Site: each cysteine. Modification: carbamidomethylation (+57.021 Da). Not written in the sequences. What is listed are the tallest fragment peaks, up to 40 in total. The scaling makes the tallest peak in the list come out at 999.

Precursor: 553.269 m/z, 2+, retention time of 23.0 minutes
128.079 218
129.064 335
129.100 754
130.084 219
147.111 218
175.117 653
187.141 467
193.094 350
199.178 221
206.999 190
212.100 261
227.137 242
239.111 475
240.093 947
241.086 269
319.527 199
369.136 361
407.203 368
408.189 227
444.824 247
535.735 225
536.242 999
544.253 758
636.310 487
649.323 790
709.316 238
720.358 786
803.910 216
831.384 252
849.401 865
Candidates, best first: {"QQEALETMR": "99%"}
Mods: none
Elemental formula: C44H76N14O17S
Theoretical neutral mass: 1104.5234 Da
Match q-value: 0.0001
Residues the ladder does not order: T7-M8
Peak annotations:
y4: 536.242
b2-17: 240.093
y7: 849.401
y5: 649.323
y6: 720.358
parent-18^2: 544.253
y1: 175.117
b2-18: 239.111
y3: 407.203
b3-17: 369.136
y7-18: 831.384

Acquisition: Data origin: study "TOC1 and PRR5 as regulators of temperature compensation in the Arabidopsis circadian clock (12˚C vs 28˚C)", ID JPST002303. The sample derives from Arabidopsis thaliana. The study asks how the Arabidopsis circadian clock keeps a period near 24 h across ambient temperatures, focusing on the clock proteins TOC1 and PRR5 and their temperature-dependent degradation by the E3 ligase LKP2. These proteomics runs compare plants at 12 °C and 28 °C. The protease used was trypsin. Measured on Orbitrap Exploris 480 (HCD).